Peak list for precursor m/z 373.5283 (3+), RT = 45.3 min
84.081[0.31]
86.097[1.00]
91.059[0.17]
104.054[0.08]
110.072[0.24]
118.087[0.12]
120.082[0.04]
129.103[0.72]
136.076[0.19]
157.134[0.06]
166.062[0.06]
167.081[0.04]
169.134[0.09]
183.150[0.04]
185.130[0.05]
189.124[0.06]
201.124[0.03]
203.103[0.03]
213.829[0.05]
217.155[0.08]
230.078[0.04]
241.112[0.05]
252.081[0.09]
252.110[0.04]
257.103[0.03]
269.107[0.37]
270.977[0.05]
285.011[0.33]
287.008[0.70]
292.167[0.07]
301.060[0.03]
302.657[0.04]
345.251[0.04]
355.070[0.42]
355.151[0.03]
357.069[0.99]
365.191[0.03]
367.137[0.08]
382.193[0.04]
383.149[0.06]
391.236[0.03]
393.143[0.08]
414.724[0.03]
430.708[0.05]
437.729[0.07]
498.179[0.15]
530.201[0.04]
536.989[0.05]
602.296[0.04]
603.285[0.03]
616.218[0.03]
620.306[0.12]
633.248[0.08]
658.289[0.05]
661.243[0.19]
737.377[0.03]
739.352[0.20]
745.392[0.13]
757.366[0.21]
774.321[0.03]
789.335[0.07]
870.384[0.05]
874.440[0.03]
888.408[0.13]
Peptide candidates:
  LMHNDYKVV [very strong]
Formula: C50H79N13O14S
Cleavages seen: 5 of 8
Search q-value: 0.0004
Precursor neutral mass: 1117.563 Da
Fragment assignments:
84.081  immonium K-NH3
86.097  immonium L/I
104.054  immonium M
110.072  immonium H
118.087  y1
136.076  immonium Y
217.155  y2
345.251  y3
367.137  int(HND)
382.193  b3
383.149  int(MHN)
391.236  int(YKV)
393.143  int(NDY)
437.729  y7^2
498.179  int(MHND)
530.201  int(HNDY)
737.377  y6
774.321  b6
874.440  y7

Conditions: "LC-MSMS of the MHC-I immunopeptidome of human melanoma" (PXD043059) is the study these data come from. Biological source: Homo sapiens. Sample details: extract: MHC class I immunoprecipitated peptides. The workflow contained no protease digestion step. Source instrument: orbitrap.